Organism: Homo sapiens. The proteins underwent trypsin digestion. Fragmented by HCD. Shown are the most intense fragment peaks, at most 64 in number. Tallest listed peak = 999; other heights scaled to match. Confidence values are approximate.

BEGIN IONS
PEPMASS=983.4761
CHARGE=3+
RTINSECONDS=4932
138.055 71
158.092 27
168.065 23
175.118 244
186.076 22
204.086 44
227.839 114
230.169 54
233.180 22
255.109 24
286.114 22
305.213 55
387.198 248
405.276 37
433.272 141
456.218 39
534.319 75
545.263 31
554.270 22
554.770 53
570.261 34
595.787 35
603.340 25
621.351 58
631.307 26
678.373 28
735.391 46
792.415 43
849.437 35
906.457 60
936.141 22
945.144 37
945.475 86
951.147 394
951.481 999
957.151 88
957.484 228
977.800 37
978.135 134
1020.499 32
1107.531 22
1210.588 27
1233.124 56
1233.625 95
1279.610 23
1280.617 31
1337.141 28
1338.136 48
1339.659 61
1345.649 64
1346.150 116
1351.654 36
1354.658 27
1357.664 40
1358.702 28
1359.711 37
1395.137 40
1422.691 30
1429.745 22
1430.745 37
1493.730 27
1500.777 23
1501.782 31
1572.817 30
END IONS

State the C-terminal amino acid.
Arginine [R].

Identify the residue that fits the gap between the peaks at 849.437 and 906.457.
Gap: 57.020 | Match: glycine (G) | Residue mass: 57.021

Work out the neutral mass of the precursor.
Evaluating 3 × (m/z − 1.00728) gives 2947.406 Da.

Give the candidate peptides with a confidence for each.
[TMTpro]-QTSGGGGGNSTAAAAGGNQK[TMTpro]NS[Phospho]PDR, very strong

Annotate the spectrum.
175.118 y1, 387.198 y3, 433.272 b1, 534.319 b2, 621.351 b3, 678.373 b4, 735.391 b5, 792.415 b6, 849.437 b7, 906.457 b8, 1020.499 b9, 1107.531 b10, 1279.610 b12, 158.092 y1-NH3, 456.218 y4-H3PO4, 570.261 y5-H3PO4, 1210.588 y7-H2O, 1358.702 y10-H3PO4, 1429.745 y11-H3PO4, 1500.777 y12-H3PO4, 603.340 b3-H2O, 405.276 a1, 977.800 p-NH3^3, 286.114 int(GGGN), 305.213 cleaved tag, 1280.617 b12+i, 1359.711 y10-H3PO4+i, 1430.745 y11-H3PO4+i, 1501.782 y12-H3PO4+i

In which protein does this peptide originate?
Transcription factor SOX-2 (SOX2, P48431), residues 16 to 40.

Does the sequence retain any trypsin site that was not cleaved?
The sequence shows 1: after K20.